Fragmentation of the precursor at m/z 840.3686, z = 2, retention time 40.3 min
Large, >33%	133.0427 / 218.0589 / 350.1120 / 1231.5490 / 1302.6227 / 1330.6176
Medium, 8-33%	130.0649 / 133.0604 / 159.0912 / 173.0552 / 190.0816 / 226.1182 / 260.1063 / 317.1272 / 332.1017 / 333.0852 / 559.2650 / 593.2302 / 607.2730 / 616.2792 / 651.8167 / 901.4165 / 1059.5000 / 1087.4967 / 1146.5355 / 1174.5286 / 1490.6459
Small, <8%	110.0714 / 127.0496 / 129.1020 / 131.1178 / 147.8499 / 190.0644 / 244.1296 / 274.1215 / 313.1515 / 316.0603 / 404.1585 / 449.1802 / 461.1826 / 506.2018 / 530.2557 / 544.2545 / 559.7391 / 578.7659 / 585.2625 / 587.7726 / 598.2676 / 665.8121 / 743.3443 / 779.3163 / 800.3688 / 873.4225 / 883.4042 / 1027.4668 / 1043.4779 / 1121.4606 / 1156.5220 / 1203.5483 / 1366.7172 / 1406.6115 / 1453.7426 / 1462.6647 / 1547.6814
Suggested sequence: LC[+57.0215]ERPSGTWSGVC[+57.0215]GN - 0.99
PTMs: carbamidomethylation on C2 and carbamidomethylation on C13
Elemental formula: C68H106N22O24S2
Backbone bonds with an ion: 11 of 14
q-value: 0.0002
Neutral mass: 1678.723 Da
Specificity: one end was not made by the enzyme
Annotation: 133.0604 (y1 +N); 190.0816 (y2 +G); 350.1120 (y3 +C[+57.0215]); 449.1802 (y4 +V); 506.2018 (y5 +G); 593.2302 (y6 +S); 779.3163 (y7 +W); 1121.4606 (y11); 1406.6115 (y13 +ER); 274.1215 (b2 +LC[+57.0215]); 559.2650 (b4 +ER); 743.3443 (b6 +PS); 800.3688 (b7 +G); 901.4165 (b8 +T); 1087.4967 (b9 +W); 544.2545 (b9++); 1174.5286 (b10 +S); 587.7726 (b10++); 1231.5490 (b11 +G); 616.2792 (b11++); 1330.6176 (b12 +V); 665.8121 (b12++); 1490.6459 (b13 +C[+57.0215]); 1547.6814 (b14 +G); 173.0552 (y2-NH3); 332.1017 (y3-H2O); 333.0852 (y3-NH3); 883.4042 (b8-H2O); 1156.5220 (b10-H2O); 578.7659 (b10-H2O++); 607.2730 (b11-H2O++); 873.4225 (a8); 1059.5000 (a9); 1146.5355 (a10); 1203.5483 (a11); 1302.6227 (a12); 190.0644 (int. C[+57.0215]G-CO); 218.0589 (int. C[+57.0215]G); 226.1182 (int. SGV-H2O); 244.1296 (int. SGV); 260.1063 (int. VC[+57.0215]); 317.1272 (int. GVC[+57.0215]); 404.1585 (int. SGVC[+57.0215]); 133.0427 (immonium C(cam)); 159.0912 (immonium W)

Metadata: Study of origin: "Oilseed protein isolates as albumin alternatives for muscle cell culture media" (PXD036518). The sample: organism: Brassica napus; material: rapeseed protein isolate; extract: alkaline extraction, acid precipitation, soluble at pH 7.2, ultrafiltration 3 kDa. Cleavage enzyme: trypsin. The instrument in this experiment was Orbitrap Exploris 480; ions were fragmented by HCD.